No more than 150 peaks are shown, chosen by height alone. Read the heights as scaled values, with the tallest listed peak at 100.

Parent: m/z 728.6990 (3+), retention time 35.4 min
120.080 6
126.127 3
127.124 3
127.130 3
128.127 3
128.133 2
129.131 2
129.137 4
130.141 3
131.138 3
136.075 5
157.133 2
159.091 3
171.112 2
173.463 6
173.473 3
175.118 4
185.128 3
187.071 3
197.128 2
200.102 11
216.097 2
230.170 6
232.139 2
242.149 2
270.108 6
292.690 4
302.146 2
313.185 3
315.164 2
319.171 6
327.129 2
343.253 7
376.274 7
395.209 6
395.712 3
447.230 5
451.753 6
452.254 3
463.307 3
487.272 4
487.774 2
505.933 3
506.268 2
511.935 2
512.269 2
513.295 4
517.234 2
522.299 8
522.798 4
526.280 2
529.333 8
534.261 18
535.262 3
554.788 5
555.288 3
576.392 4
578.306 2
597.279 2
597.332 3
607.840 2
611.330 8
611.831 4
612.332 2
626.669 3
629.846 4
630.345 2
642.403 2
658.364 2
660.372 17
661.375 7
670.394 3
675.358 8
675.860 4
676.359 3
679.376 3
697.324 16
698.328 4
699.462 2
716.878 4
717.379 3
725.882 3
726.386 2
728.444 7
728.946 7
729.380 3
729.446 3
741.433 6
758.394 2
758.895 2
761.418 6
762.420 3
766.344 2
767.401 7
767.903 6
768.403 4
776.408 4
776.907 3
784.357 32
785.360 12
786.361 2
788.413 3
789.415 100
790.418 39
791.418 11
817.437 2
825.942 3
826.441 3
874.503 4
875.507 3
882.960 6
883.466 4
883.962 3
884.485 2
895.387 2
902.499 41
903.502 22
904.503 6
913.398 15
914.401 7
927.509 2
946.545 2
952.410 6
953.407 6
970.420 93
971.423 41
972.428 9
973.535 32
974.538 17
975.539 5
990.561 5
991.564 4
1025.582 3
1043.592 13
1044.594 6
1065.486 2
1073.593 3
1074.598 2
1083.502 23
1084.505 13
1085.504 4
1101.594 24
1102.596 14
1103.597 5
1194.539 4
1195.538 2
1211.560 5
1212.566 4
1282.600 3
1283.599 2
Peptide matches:
1. (+229.16)-LWMEIAQLGESYSQSGR (0.99)
PTMs: a TMT 6/10/11-plex tag on the N-terminus | Precursor mass error: -6.0 ppm | Precursor neutral mass: 2183.075 Da
Marked peaks: 175.118 [y1], 232.139 [y2], 319.171 [y3], 447.230 [y4], 534.261 [y5], 697.324 [y6], 784.357 [y7], 913.398 [y8], 970.420 [y9], 1083.502 [y10], 1211.560 [y11], 1282.600 [y12], 343.253 [b1], 529.333 [b2], 660.372 [b3], 789.415 [b4], 902.499 [b5], 973.535 [b6], 1101.594 [b7], 302.146 [y3-NH3], 517.234 [y5-NH3], 766.344 [y7-H2O], 895.387 [y8-H2O], 952.410 [y9-H2O], 1065.486 [y10-H2O], 1194.539 [y11-NH3], 597.279 [y11-H2O²⁺], 884.485 [b5-H2O], 761.418 [a4], 874.503 [a5], 1073.593 [a7], 157.133 [int. IA-CO], 171.112 [int. LG], 185.128 [int. IA], 187.071 [int. GE], 200.102 [int. AQ], 216.097 [int. SQ], 242.149 [int. QL], 313.185 [int. IAQ], 136.075 [immonium Y], 159.091 [immonium W], 230.170 [cleaved tag], 126.127 [reporter ion], 127.124 [reporter ion], 127.130 [reporter ion], 128.127 [reporter ion], 128.133 [reporter ion], 129.131 [reporter ion], 129.137 [reporter ion], 130.141 [reporter ion], 131.138 [reporter ion], 535.262 [y5 iso1], 661.375 [b3 iso1], 698.328 [y6 iso1], 762.420 [a4 iso1], 785.360 [y7 iso1], 786.361 [y7 iso2], 790.418 [b4 iso1], 791.418 [b4 iso2], 875.507 [a5 iso1], 903.502 [b5 iso1], 904.503 [b5 iso2], 914.401 [y8 iso1], 953.407 [y9-H2O iso1], 971.423 [y9 iso1], 972.428 [y9 iso2], 974.538 [b6 iso1], 975.539 [b6 iso2], 1074.598 [a7 iso1], 1084.505 [y10 iso1], 1085.504 [y10 iso2], 1102.596 [b7 iso1], 1103.597 [b7 iso2], 1195.538 [y11-NH3 iso1], 1212.566 [y11 iso1], 1283.599 [y12 iso1]

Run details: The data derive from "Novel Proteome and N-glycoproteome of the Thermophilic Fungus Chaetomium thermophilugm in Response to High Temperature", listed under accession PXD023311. Sample: Thermochaetoides thermophila. Conditions of this sample: strain: CGMCC 3.17990; material: mycelium; medium: CCM medium; time: 3 days growth; temperature: 30, 50 and 55 °C mixed in one TMT set; fraction: 14. The proteins underwent trypsin digestion. Recorded with HCD fragmentation (instrument: Q Exactive Plus).